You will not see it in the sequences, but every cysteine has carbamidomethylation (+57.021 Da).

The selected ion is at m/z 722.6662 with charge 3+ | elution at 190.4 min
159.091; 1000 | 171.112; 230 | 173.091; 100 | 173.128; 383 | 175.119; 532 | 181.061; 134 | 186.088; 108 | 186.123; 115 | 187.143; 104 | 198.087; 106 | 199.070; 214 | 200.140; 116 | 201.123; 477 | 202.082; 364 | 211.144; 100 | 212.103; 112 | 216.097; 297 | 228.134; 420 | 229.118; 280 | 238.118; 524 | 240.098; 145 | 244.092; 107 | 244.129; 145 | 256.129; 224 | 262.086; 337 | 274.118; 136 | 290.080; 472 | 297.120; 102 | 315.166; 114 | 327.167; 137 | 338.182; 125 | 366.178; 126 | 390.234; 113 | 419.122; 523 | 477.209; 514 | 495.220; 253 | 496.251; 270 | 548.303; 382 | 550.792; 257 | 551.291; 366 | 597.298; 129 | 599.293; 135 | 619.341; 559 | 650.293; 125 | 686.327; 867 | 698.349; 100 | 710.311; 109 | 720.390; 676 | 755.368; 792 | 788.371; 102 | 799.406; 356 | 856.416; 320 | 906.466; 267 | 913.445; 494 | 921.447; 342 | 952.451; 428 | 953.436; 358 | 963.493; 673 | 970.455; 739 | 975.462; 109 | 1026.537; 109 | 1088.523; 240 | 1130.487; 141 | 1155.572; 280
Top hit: (pyro)-QQGPTQSWSNVNTGTTGTYR (99%)
PTMs: cyclisation to pyroglutamate on the N-terminus
Calculated monoisotopic mass: 2164.9774 Da
Matched intensity: 37%
Bond coverage: 12 of 19
Observed mass: 2164.977 Da
Order taken from the database: Q1-Q2, P4-T5, Q6-S7, W8-V11, G17-T18
Fragment assignments: 159.091 imm. W; 755.368 y7; 970.455 y9; 175.119 y1; 238.118 internal-GPT-H2O; 477.209 b5-H2O; 952.451 y9-H2O; 953.436 y9-NH3; 856.416 y8; 496.251 y4; 495.220 b5; 256.129 internal-GPT; 240.098 b2; 327.167 internal-PTQ; 597.298 y5; 338.182 y2; 315.166 internal-VNT; 212.103 a2; 710.311 b7; 297.120 b3; 698.349 y6

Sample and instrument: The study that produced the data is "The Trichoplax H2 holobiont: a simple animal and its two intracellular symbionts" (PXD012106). Sample organism: Trichoplax sp. H2. Enzyme: trypsin. Precursors were fragmented using HCD; instrument: Q Exactive.